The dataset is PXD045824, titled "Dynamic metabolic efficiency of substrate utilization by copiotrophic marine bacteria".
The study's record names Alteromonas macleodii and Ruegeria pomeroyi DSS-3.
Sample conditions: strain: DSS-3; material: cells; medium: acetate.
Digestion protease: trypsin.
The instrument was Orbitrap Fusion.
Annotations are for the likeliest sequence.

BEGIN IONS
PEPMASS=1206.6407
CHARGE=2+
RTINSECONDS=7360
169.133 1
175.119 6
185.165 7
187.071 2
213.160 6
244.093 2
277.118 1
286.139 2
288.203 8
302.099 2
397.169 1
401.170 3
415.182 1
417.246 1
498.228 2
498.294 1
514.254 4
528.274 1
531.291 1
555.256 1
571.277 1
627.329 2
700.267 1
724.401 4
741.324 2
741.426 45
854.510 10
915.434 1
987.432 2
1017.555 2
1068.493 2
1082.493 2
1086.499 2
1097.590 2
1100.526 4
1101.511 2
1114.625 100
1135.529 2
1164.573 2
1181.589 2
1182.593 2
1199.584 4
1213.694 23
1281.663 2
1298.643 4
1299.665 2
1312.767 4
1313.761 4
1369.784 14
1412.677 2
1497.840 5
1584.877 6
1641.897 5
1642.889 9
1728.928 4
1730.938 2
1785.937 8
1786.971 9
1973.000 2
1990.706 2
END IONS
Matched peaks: y1 +R at 175.12 | y2 +L at 288.20 | y3 +E at 417.25 | y4 +N at 531.29 | y6 +PL at 741.43 | y7 +L at 854.51 | y9 +PY at 1114.63 | y10 +V at 1213.69 | y11 +V at 1312.77 | y12 +G at 1369.78 | y13 +Q at 1497.84 | y14 +S at 1584.88 | y15 +G at 1641.90 | y16 +S at 1728.93 | y17 +G at 1785.94 | b2 +VI at 213.16 | b5 +LDG at 498.29 | b6 +E at 627.33 | b10 at 915.43 | b12 +QG at 1100.53 | b13 +V at 1199.58 | y6-NH3 at 724.40 | y9-NH3 at 1097.59 | b13-H2O at 1181.59 | a2 at 185.17 | GE internal at 187.07 | NE internal at 244.09 | LDG internal at 286.14 | DGE internal at 302.10 | LDGE internal at 415.18 | b13-H2O isotope at 1182.59 | y11 isotope at 1313.76 | y15 isotope at 1642.89
Best match: VILDGEGSGSQGVVPYLPLNELR
Confidence in the match: firm
Next best: none
Calculated mass: 2411.2696 Da | Mass error: -1.2 ppm | Cleavages seen: 17 of 22 | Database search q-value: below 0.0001 | Protein match: Protein HflK (SPO1329, Q5LTT3) | Organism: Ruegeria pomeroyi | Observed mass: 2411.267 Da | Order not shown by the fragments: V1-I2, L3-G5, P15-Y16, P18-L19